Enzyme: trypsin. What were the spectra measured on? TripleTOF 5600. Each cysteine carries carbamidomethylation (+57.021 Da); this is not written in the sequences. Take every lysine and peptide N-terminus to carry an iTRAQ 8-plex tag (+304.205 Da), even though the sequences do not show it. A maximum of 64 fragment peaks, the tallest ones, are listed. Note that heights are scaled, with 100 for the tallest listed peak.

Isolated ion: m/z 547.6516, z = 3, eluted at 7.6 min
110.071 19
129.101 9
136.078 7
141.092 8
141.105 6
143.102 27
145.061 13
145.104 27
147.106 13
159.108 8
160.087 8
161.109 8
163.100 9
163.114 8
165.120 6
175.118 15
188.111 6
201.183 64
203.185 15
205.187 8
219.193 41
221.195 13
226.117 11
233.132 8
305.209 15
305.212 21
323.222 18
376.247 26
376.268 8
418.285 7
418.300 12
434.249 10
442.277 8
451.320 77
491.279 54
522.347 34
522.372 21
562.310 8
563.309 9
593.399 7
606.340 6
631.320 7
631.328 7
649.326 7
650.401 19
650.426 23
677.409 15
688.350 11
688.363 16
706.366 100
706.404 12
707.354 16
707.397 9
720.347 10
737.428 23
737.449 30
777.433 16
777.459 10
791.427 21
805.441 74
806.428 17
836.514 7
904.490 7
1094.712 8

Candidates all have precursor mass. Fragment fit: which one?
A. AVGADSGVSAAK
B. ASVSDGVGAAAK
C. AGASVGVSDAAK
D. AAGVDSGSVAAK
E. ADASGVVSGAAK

E, ADASGVVSGAAK. Matching the b and y ions to the spectrum gives 6 for A, 4 for B, 4 for C, 6 for D and 12 for E.

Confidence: confident, 99%
What each peak is: 145.061: internal SG, 305.212: tag ion, 376.247: b1, 451.320: y1, 491.279: b2, 522.347: y2, 562.310: b3, 593.399: y3, 631.328: b4-18, 650.426: y4, 688.363: b5-18, 706.366: b5, 737.449: y5, 805.441: b6, 836.514: y6, 904.490: b7